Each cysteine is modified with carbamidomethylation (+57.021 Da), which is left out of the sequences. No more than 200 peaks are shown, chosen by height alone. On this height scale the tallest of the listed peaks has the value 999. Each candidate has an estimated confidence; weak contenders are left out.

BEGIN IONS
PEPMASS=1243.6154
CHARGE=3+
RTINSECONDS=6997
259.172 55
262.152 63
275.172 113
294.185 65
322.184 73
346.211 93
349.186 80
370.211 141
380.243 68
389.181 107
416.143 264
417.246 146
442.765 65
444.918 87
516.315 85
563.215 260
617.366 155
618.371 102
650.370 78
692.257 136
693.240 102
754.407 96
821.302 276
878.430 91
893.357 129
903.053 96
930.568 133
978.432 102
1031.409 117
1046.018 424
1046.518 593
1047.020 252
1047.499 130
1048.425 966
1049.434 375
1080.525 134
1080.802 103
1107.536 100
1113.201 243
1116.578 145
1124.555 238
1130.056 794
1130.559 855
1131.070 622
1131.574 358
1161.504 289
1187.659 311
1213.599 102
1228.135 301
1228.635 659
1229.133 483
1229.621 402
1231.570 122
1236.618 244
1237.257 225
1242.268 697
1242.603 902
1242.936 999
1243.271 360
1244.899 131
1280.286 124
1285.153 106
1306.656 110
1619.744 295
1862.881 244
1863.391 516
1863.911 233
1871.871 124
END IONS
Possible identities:
- (carb)-AEDGFEDQILIPVPAPAGGDDDYIEQTLVTVAAAGK - 0.90
Mass error: +3.7 ppm
Intensity explained: 51%
Bonds covered: 15 of 35
Organism: Homo sapiens
Measured neutral mass: 3727.824 Da
Interpreted peaks:
| m/z | ion |
|---|---|
| 275.172 | y3 |
| 346.211 | y4 |
| 417.246 | y5 |
| 516.315 | y6 |
| 617.366 | y7 |
| 930.568 | y10 |
| 1187.659 | y12 |
| 1046.018 | y21++ |
| 1130.056 | y23++ |
| 1228.135 | y25++ |
| 416.143 | b4 |
| 563.215 | b5 |
| 692.257 | b6 |
| 1048.425 | b9 |
| 1161.504 | b10 |
| 1031.409 | b9-NH3 |
| 294.185 | int(PVP) |
| 618.371 | y7 isotope |
| 1046.518 | y21++ isotope |
| 1047.020 | y21++ 2nd isotope |
| 1049.434 | b9 isotope |
| 1130.559 | y23++ isotope |
| 1131.070 | y23++ 2nd isotope |
| 1131.574 | y23++ 3rd isotope |
| 1228.635 | y25++ isotope |
| 1229.133 | y25++ 2nd isotope |

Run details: The analysed material came from Homo sapiens. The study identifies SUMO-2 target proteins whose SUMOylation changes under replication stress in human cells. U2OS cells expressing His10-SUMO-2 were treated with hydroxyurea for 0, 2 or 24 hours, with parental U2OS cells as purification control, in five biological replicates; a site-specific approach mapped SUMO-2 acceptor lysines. The proteins underwent trypsin digestion. The spectra were recorded with HCD fragmentation.